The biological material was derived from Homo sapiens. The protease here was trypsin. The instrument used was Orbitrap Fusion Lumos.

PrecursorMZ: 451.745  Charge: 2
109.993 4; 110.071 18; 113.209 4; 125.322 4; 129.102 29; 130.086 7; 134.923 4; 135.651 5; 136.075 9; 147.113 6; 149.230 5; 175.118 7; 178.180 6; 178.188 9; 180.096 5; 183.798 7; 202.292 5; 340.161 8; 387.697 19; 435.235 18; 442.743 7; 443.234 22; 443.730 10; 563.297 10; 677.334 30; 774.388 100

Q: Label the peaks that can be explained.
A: 175.118 y1 +R, 435.235 y3 +PY, 563.297 y4 +Q, 677.334 y5 +N, 774.388 y6 +P, 387.697 y6++, 442.743 p-H2O++, 443.234 p-NH3++, 340.161 int PNQ, 136.075 Imm-Y

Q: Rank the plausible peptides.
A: KPNQPYR, probability 99%